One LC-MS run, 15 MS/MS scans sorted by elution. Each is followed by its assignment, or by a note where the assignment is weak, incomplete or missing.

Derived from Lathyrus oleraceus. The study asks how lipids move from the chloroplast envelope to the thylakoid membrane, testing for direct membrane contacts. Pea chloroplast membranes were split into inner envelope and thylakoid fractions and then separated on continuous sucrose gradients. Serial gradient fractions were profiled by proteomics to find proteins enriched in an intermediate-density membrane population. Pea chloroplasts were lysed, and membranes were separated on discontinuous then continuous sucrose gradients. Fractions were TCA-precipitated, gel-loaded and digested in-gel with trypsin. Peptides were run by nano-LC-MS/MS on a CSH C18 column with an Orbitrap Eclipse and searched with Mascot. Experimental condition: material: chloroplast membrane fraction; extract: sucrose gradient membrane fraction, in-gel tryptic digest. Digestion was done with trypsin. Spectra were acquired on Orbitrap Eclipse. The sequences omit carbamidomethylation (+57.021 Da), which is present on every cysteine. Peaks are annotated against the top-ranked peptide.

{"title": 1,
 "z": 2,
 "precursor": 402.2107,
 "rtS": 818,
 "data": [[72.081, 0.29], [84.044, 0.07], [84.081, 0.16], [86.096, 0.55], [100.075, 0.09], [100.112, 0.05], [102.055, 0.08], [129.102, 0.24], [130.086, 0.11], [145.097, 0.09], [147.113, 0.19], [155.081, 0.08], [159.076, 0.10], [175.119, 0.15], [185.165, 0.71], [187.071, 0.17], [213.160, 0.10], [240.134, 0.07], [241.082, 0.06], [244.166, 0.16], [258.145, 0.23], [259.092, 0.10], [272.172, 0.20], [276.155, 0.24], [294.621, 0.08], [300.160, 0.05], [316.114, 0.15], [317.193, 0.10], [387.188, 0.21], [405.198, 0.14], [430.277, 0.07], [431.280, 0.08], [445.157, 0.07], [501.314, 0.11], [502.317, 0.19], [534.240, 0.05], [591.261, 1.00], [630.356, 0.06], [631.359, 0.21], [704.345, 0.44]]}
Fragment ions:
y1	147.11
y2	276.16
y3	405.20
y4	534.24
y5	591.26
y6	704.35
b2	213.16
y1-H2O	129.10
y1-NH3	130.09
y2-H2O	258.15
y3-H2O	387.19
a2	185.17
int(GE-CO)	159.08
int(GE)	187.07
int(EE-H2O)	241.08
int(EE)	259.09
int(GEE)	316.11
int(GEEE)	445.16
imm. V	72.08
imm. E-H2O	84.04
imm. K-NH3	84.08
imm. L/I	86.10
imm. E	102.06
Best hit: VLGEEEK
Confidence: 0.99
Intensity explained: 75%; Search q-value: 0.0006
Further peaks fit a co-eluting peptide: ATEAIAAR [z=2] - y1 175.12, y3 317.19, y4 430.28, y5 501.31, y6 630.36

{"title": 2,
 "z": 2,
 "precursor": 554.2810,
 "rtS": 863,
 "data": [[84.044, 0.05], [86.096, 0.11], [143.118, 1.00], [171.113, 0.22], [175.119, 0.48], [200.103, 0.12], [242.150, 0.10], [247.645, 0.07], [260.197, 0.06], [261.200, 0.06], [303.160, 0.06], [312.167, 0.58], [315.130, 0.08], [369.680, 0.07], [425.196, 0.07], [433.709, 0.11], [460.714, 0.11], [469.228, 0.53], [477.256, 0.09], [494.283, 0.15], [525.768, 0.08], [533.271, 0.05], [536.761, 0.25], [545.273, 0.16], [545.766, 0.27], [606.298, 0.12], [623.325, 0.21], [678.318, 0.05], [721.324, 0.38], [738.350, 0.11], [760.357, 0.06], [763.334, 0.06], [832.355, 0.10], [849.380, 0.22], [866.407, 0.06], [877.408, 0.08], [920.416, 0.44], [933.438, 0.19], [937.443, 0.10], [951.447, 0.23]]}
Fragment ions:
y1	175.12
y3	494.28
y4	623.33
y4²⁺	312.17
y5	738.35
y5²⁺	369.68
y6	866.41
y6²⁺	433.71
y7	937.44
y7²⁺	469.23
y8²⁺	525.77
b2	171.11
b3	242.15
b8	933.44
y3-NH3	477.26
y4-NH3	606.30
y4-H2O²⁺	303.16
y5-NH3	721.32
y6-NH3	849.38
y6-NH3²⁺	425.20
y7-NH3	920.42
y7-NH3²⁺	460.71
a2	143.12
p-H2O²⁺	545.27
p-NH3²⁺	545.77
int(AQ)	200.10
int(AQD)	315.13
imm. E-H2O	84.04
imm. L/I	86.10
Best hit: GIAQDEYRR
Confidence: 0.99
Intensity explained: 85%; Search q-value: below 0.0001

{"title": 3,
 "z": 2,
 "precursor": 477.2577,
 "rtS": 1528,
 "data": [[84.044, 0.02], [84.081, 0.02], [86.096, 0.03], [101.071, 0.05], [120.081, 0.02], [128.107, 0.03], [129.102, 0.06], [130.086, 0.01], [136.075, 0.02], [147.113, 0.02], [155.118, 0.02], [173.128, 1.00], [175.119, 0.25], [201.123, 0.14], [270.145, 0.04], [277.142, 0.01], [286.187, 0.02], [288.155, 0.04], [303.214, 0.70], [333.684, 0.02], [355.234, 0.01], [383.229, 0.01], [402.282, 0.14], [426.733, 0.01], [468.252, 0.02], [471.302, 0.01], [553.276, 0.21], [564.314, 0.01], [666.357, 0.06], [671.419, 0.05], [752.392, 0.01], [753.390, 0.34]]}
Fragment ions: none
Best hit: none found

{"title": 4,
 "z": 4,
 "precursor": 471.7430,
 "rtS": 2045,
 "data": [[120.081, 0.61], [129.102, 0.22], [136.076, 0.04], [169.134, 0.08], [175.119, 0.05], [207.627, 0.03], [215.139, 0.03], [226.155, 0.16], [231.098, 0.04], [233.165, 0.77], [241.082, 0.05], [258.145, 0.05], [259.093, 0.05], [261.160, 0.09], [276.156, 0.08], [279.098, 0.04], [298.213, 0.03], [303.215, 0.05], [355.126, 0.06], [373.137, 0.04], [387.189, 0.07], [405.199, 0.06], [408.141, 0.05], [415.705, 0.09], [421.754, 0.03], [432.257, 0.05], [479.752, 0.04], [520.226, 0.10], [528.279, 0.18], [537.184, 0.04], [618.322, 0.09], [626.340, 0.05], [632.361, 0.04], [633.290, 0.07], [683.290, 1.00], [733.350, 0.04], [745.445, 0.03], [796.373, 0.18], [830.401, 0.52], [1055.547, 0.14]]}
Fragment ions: none
Best hit: no confident match

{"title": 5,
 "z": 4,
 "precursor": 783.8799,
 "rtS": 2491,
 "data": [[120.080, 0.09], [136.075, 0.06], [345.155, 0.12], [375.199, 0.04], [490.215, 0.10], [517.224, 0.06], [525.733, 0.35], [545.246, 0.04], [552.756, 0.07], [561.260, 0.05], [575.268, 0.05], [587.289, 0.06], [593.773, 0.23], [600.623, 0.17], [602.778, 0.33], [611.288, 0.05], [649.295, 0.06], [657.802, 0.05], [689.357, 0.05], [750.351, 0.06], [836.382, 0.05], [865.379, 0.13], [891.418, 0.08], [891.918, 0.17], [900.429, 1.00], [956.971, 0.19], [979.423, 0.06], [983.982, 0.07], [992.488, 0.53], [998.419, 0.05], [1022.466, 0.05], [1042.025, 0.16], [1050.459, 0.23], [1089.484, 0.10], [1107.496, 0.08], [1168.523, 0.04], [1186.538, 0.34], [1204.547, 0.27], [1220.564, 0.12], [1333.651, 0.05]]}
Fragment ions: none
Best hit: unassigned

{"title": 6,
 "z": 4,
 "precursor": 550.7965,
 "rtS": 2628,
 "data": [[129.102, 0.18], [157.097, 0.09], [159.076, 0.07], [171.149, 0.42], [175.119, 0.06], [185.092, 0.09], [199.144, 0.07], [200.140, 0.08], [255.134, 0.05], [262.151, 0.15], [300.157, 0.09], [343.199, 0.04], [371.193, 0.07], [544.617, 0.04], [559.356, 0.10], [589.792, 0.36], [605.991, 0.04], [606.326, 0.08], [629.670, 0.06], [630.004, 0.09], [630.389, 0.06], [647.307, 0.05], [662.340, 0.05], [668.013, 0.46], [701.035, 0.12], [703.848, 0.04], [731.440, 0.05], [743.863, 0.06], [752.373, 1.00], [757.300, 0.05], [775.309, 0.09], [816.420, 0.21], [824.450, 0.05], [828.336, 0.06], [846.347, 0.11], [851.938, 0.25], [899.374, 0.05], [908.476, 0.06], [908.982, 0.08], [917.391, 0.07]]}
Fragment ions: none
Best hit: unassigned

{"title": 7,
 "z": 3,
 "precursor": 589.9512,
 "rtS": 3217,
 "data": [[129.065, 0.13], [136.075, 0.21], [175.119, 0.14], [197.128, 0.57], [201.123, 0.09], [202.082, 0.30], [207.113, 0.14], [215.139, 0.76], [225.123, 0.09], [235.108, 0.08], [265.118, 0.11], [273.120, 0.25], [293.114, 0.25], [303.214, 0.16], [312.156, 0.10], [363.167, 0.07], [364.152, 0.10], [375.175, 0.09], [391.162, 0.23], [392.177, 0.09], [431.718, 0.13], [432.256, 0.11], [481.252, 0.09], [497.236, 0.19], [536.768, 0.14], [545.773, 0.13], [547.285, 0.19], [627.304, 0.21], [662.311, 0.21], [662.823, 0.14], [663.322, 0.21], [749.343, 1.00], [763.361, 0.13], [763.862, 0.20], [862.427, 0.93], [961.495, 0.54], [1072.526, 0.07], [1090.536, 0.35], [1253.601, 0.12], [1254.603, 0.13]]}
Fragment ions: none
Best hit: no reliable match

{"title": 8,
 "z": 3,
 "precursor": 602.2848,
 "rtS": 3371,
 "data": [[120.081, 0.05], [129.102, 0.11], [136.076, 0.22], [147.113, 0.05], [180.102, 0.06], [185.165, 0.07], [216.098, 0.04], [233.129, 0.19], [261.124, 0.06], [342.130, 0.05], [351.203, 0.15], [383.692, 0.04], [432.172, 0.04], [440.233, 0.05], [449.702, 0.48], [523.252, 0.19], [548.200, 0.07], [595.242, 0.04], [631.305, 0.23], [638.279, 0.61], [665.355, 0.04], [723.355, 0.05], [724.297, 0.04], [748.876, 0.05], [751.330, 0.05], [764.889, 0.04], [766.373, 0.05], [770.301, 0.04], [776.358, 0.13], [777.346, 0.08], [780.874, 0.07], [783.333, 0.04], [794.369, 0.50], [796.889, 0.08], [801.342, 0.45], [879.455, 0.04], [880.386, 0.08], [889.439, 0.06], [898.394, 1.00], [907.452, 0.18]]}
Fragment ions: none
Best hit: unknown

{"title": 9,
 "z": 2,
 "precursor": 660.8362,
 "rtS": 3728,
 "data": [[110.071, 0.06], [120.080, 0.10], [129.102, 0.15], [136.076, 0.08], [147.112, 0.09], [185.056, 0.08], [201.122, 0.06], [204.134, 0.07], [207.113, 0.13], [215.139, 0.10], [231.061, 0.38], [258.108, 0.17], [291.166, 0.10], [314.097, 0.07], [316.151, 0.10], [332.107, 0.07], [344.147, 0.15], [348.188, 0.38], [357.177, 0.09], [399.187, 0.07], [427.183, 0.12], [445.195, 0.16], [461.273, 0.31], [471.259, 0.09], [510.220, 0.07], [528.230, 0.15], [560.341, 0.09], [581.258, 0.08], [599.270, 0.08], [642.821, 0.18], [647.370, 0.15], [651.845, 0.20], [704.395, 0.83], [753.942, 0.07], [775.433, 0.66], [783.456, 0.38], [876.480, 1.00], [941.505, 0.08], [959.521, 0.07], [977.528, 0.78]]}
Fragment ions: none
Best hit: no confident match

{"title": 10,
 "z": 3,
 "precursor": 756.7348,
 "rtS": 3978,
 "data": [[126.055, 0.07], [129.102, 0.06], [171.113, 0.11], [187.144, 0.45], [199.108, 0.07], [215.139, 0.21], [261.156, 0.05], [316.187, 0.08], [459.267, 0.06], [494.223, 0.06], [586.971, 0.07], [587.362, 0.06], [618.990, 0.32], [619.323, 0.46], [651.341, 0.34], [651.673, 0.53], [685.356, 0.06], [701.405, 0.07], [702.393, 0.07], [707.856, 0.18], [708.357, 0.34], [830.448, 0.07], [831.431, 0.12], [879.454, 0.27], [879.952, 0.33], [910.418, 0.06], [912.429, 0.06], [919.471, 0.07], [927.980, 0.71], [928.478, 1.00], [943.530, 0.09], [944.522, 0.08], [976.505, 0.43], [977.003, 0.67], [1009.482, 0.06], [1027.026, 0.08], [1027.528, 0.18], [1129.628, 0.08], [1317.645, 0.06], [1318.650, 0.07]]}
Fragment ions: none
Best hit: none found

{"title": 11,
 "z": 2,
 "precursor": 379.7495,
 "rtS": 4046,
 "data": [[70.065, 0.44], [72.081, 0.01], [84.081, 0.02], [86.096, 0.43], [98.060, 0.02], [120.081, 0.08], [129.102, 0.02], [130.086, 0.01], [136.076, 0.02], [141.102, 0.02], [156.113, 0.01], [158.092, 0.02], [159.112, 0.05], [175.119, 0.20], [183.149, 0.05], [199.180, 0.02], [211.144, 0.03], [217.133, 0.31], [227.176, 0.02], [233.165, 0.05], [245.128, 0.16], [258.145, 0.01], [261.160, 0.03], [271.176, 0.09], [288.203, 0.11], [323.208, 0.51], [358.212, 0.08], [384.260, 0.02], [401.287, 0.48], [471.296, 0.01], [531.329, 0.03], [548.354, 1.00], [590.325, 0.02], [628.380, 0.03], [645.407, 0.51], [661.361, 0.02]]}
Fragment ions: none
Best hit: unassigned

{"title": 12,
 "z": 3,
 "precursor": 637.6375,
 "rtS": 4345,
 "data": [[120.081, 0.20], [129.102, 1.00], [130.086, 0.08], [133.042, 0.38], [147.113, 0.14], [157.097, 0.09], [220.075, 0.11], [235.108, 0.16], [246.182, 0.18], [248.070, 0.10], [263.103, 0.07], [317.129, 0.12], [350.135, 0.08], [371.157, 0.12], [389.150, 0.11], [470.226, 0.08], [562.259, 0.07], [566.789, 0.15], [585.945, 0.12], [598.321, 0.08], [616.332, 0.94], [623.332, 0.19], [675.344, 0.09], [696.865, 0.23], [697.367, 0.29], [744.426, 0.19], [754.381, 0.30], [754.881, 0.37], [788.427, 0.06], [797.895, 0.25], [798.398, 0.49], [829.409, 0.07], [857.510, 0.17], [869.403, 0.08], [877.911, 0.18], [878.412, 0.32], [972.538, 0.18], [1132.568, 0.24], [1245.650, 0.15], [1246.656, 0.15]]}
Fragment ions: none
Best hit: no reliable match

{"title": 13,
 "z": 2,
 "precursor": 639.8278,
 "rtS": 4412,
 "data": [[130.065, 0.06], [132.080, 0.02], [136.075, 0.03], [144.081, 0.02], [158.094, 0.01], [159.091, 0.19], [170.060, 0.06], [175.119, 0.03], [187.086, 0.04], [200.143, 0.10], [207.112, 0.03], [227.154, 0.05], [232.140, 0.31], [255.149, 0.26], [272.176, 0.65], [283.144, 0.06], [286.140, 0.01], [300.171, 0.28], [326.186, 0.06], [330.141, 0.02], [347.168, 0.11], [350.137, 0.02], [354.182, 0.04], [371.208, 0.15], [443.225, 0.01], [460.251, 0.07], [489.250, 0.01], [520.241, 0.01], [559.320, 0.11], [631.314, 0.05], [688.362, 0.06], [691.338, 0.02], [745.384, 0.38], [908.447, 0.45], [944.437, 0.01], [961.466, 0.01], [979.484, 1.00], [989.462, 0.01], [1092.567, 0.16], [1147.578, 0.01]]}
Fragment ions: none
Best hit: no confident match

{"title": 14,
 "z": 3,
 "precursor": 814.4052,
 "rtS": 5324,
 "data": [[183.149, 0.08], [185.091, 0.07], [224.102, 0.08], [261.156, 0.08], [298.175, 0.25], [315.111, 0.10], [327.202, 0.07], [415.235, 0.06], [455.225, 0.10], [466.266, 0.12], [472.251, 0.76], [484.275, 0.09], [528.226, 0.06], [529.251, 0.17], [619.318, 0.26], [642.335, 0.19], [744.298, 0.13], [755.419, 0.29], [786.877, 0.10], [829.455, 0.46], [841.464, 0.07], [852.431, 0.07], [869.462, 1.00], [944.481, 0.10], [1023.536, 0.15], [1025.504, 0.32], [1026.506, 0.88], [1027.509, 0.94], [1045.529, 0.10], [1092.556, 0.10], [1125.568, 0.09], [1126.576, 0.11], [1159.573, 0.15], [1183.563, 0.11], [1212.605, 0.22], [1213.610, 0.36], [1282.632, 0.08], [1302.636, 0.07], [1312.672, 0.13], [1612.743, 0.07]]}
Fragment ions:
y2	261.16
y4	472.25
y5	619.32
y7	829.46
y7²⁺	415.24
y8	944.48
y9	1045.53
y10	1159.57
y14²⁺	786.88
b4	529.25
b5	642.34
b6	755.42
b7	869.46
b9	1023.54
b10	1183.56
b11	1282.63
b14	1612.74
y4-NH3	455.23
b7-NH3	852.43
b18-NH3²⁺	1025.50
a7	841.46
int(PGC)	315.11
int(PGCVN)	528.23
Best hit: RWADILNPGCVNTDPIFPNNK
Confidence: 0.99
Intensity explained: 56%; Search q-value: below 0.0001

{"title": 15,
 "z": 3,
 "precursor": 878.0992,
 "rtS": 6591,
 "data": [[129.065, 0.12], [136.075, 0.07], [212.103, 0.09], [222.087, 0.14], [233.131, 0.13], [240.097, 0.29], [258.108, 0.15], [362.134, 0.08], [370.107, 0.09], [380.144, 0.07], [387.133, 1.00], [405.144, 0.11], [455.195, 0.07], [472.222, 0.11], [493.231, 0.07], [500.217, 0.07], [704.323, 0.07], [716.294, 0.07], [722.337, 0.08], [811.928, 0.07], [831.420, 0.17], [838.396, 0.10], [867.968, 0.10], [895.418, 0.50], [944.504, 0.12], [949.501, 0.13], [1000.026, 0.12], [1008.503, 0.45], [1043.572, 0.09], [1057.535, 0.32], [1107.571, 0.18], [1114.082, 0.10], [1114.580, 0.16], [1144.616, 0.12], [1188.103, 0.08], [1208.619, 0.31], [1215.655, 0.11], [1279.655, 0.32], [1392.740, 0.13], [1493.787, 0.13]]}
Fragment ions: none
Best hit: no reliable match
Some peaks fit a peptide that may have been co-isolated: EQM[+15.9949]IDTYLQTLATVLGSM[+15.9949]EEAKK [z=3] - b2 258.11, b3 405.14, y7 838.40, y8 895.42, y9 1008.50, y10 1107.57, y11 1208.62, y12 1279.66, y13 1392.74, y14 1493.79